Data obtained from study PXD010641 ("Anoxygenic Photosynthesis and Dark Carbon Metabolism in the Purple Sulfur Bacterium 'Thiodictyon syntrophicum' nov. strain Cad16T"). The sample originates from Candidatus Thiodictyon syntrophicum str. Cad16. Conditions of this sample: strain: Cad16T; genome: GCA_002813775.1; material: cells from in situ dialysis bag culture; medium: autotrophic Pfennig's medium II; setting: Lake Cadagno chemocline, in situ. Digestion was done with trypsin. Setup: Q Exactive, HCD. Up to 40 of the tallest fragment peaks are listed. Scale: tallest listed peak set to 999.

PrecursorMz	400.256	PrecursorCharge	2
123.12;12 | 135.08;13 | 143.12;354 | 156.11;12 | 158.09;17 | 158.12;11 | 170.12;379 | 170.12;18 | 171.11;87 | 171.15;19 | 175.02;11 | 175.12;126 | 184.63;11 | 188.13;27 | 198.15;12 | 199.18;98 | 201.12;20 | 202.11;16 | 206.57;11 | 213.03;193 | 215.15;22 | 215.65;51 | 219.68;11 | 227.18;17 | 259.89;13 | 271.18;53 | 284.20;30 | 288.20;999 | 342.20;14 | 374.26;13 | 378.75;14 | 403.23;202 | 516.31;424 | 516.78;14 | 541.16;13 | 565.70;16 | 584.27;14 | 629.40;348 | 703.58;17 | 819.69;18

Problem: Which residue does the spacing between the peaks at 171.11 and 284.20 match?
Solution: The gap is 113.09, which matches leucine or isoleucine (L/I), residue mass 113.08.

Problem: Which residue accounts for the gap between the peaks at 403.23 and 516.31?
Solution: Here the gap is 113.08, a match for leucine or isoleucine (L/I) with its residue mass of 113.08.

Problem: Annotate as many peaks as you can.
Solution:
mz,ion
175.12,y1 +R
288.20,y2 +L
403.23,y3 +D
516.31,y4 +L
629.40,y5 +I
171.11,b2 +GL
284.20,b3 +I
158.09,y1-NH3
271.18,y2-NH3
143.12,a2
199.18,internal-LI-CO
227.18,internal-LI
342.20,internal-ILD

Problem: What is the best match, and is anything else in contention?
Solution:
- GLILDLR (prob. 0.99)

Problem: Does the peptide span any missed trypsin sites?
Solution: There are none.